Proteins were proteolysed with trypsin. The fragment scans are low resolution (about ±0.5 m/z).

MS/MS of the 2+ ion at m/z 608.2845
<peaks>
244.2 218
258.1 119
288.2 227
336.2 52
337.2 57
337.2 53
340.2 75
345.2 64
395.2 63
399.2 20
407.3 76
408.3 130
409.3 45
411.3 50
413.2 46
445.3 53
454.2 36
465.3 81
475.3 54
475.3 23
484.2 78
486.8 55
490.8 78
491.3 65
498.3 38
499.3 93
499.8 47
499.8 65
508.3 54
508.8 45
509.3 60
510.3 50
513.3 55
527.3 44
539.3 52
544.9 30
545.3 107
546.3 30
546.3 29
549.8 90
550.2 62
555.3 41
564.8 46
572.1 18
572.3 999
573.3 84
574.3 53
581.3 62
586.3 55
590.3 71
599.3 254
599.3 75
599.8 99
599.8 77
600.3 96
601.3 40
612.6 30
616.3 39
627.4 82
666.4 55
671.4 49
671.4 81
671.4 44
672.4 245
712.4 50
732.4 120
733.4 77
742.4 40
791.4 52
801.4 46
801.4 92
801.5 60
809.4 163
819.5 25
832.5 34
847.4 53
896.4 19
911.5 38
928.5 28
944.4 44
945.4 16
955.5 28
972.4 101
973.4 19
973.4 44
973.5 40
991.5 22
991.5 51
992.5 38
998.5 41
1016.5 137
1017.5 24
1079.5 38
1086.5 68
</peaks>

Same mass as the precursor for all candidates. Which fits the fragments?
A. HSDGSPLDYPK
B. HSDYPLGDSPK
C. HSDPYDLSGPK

A fits best. Totals of matched b and y ions: 12 for A, 8 for B and 8 for C.

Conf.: 99%
Interpreted peaks:
m/z 244.2: y2
m/z 340.2: b3
m/z 407.3: y3
m/z 484.2: b5
m/z 581.3: b6
m/z 599.3: prec-18^2
m/z 732.4: y6
m/z 791.4: b8-18
m/z 801.4: y7-18
m/z 809.4: b8
m/z 819.5: y7
m/z 972.4: b9
m/z 991.5: y9
m/z 992.5: y9 isotope